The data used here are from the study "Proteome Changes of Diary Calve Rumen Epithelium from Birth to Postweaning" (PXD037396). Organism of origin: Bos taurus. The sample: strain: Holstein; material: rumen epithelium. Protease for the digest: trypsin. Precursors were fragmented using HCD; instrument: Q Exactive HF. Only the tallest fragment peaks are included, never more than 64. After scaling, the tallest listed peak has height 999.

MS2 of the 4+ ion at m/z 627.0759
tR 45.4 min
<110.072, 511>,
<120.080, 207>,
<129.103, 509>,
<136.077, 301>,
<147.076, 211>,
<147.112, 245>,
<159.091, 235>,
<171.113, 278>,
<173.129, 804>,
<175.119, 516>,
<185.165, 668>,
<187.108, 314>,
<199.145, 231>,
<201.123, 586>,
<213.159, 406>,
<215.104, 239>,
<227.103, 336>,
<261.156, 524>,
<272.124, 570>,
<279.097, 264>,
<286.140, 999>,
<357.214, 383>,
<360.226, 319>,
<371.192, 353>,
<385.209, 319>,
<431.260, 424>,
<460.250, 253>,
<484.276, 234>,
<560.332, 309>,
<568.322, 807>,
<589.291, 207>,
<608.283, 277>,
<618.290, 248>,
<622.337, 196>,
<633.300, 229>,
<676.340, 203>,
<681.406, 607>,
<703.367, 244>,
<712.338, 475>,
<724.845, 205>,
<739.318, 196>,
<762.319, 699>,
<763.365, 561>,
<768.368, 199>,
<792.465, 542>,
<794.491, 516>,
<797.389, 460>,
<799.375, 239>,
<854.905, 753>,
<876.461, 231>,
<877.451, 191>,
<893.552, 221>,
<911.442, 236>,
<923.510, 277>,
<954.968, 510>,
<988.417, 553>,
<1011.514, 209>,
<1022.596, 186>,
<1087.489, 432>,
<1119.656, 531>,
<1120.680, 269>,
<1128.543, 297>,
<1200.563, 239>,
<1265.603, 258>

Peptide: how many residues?
Residues: 24.

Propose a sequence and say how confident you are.
IGDVVLSIDGISAHGMTHLEAQNK (99%)

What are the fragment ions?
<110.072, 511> immonium H,
<120.080, 207> n/a,
<129.103, 509> y1-18,
<136.077, 301> n/a,
<147.076, 211> n/a,
<147.112, 245> y1,
<159.091, 235> n/a,
<171.113, 278> b2,
<173.129, 804> n/a,
<175.119, 516> n/a,
<185.165, 668> n/a,
<187.108, 314> n/a,
<199.145, 231> n/a,
<201.123, 586> n/a,
<213.159, 406> n/a,
<215.104, 239> n/a,
<227.103, 336> n/a,
<261.156, 524> y2,
<272.124, 570> GDV internal,
<279.097, 264> n/a,
<286.140, 999> b3,
<357.214, 383> a4,
<360.226, 319> n/a,
<371.192, 353> GDVV internal,
<385.209, 319> b4,
<431.260, 424> n/a,
<460.250, 253> y4,
<484.276, 234> b5,
<560.332, 309> n/a,
<568.322, 807> n/a,
<589.291, 207> y5,
<608.283, 277> n/a,
<618.290, 248> n/a,
<622.337, 196> n/a,
<633.300, 229> y11^2+,
<676.340, 203> n/a,
<681.406, 607> n/a,
<703.367, 244> n/a,
<712.338, 475> y13^2+,
<724.845, 205> n/a,
<739.318, 196> n/a,
<762.319, 699> n/a,
<763.365, 561> n/a,
<768.368, 199> n/a,
<792.465, 542> n/a,
<794.491, 516> n/a,
<797.389, 460> y15^2+,
<799.375, 239> n/a,
<854.905, 753> y16^2+,
<876.461, 231> n/a,
<877.451, 191> n/a,
<893.552, 221> n/a,
<911.442, 236> y17^2+,
<923.510, 277> n/a,
<954.968, 510> y18^2+,
<988.417, 553> n/a,
<1011.514, 209> y19^2+,
<1022.596, 186> n/a,
<1087.489, 432> n/a,
<1119.656, 531> n/a,
<1120.680, 269> n/a,
<1128.543, 297> y10,
<1200.563, 239> n/a,
<1265.603, 258> y11
Likely co-fragmented peptide: KWDTC(+57.02)APEVILHAVGGK [z=3] - y4 360.226, y5 431.260, y6 568.322, y7 681.406, b6 762.319, y8 794.491, y9 893.552, b8 988.417, y10 1022.596, b9 1087.489, y11 1119.656, b10 1200.563